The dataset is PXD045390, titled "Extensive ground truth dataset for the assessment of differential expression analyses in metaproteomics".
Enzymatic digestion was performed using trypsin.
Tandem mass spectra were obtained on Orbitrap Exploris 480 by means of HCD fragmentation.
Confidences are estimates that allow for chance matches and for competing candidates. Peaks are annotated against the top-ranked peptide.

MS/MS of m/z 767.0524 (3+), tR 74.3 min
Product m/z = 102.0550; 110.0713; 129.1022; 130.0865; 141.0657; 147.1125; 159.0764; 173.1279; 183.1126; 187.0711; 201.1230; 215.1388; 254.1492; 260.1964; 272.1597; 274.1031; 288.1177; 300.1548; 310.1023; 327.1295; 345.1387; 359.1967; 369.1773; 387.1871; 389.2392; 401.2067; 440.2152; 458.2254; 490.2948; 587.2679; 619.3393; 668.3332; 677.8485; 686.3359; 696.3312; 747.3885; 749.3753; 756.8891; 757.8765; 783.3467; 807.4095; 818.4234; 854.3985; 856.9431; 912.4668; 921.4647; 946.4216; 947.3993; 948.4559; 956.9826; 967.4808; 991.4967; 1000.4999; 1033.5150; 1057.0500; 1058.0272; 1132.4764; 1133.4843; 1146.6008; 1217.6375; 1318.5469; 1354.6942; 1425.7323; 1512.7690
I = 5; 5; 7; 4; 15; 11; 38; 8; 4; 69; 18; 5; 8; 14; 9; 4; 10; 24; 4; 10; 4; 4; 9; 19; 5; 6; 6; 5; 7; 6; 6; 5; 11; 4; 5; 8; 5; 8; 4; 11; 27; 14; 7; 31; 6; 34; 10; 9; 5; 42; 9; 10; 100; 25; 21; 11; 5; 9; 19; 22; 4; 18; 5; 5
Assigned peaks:
y1	147.1125
y2	260.1964
y3	389.2392
y6	747.3885
y7	818.4234
y9	1033.5150
y10	1146.6008
y11	1217.6375
y12	1354.6942
y12²⁺	677.8485
y13	1425.7323
y14	1512.7690
y14²⁺	756.8891
y15²⁺	807.4095
y16²⁺	856.9431
y17²⁺	921.4647
y18²⁺	956.9826
y19²⁺	1000.4999
y20²⁺	1057.0500
b2	187.0711
b3	300.1548
b4	387.1871
b5	458.2254
b6	587.2679
b7	686.3359
y1-H2O	129.1022
y1-NH3	130.0865
y7-NH3²⁺	401.2067
y17-H2O²⁺	912.4668
y19-H2O²⁺	991.4967
b4-H2O	369.1773
b5-H2O	440.2152
a2	159.0764
a3	272.1597
int(IS-CO)	173.1279
int(IS-H2O)	183.1126
int(IS)	201.1230
int(SAE)	288.1177
imm E	102.0550
imm H	110.0713
What it could be:
#1 GEISAEVTSAHALSQAQETELK (99%)
Calculated mass: 2298.1339 Da
Error: +0.6 ppm
Explained intensity: 81%
Cleavages seen: 17 of 21
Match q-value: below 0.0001